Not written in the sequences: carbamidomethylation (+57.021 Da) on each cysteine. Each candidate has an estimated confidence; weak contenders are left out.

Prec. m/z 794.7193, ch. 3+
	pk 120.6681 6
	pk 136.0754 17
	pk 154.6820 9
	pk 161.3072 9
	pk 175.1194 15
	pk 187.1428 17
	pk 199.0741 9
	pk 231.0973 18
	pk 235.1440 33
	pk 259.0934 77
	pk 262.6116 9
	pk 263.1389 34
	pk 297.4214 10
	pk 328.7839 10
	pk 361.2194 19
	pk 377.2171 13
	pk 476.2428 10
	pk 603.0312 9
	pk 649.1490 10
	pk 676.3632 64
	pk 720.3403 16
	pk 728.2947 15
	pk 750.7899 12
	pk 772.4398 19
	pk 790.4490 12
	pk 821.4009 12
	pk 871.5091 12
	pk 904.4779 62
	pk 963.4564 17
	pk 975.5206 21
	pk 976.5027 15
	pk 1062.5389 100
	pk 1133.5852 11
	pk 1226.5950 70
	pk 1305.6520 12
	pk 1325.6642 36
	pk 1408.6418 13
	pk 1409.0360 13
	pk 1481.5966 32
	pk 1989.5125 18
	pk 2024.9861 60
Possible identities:
#1 EEVPEAAHDVTAASADITVDSVR | 0.99
Modifications: none
Monoisotopic mass: 2381.1347 Da
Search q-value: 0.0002
Protein match: Lethal(2) giant larvae protein isoform X1 (LOC113492109, A0A7E5VAA9)
Neutral mass: 2381.136 Da
Order taken from the database: P4-V10, T11-A12, D16-I17, T18-V19, S21-V22
Ion assignments: y10 (1062.5389), b2 (259.0934), y6 (676.3632), y8 (904.4779), y20 (2024.9861), y9 (975.5206), y3 (361.2194), a2 (231.0973), y1 (175.1194), y13 (1305.6520), y11 (1133.5852), y4 (476.2428)

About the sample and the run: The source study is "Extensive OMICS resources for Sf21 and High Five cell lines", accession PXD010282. Species in the dataset: Spodoptera frugiperda and Trichoplusia ni. Sample details: strain: High Five; material: cells; extract: tryptic peptides, high pH reversed-phase prefractionated; method: MaxQuant Andromeda peak list, HCD FTMS. Digestion: trypsin. The peak lists were processed by MaxQuant, which moves fragments of known charge to their 1+ m/z.